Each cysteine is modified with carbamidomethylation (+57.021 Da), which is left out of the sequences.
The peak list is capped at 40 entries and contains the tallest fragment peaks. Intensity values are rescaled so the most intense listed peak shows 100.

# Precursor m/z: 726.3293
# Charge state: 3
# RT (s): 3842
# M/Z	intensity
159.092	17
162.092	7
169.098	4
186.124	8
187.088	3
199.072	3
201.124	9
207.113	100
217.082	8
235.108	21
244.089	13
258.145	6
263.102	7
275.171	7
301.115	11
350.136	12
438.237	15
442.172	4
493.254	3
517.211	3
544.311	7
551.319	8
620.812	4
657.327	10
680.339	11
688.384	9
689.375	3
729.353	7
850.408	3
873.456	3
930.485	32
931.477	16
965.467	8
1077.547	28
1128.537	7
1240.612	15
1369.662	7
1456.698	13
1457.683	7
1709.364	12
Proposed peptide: SFDQGWSEYFGGQHLYQK
Estimated confidence: confident
PTMs: none | Formula: C101H133N25O30 | Precursor mass error: +0.5 ppm | Share of listed intensity explained: 71% | Backbone bonds with an ion: 13 of 17 | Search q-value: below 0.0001 | Residues whose order the peaks leave open: S1-F2, G5-W6, G12-Q13, Q17-K18
Assignments: 275.171 [y2]; 438.237 [y3]; 551.319 [y4]; 688.384 [y5]; 873.456 [y7]; 930.485 [y8]; 1077.547 [y9]; 1240.612 [y10]; 620.812 [y10^2]; 1369.662 [y11]; 1456.698 [y12]; 850.408 [y14^2]; 235.108 [b2]; 350.136 [b3]; 258.145 [y2-NH3]; 517.211 [b5-H2O]; 207.113 [a2]; 199.072 [SE-H2O internal]; 217.082 [SE internal]; 263.102 [FD internal]; 301.115 [DQG internal]; 159.092 [imm(W)]

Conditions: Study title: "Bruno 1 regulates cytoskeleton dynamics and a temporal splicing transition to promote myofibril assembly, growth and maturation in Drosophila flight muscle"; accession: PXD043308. Organism: Drosophila melanogaster. Sample details: material: flight muscle. Proteins were subjected to digestion with trypsin. Measured on Q Exactive HF (HCD).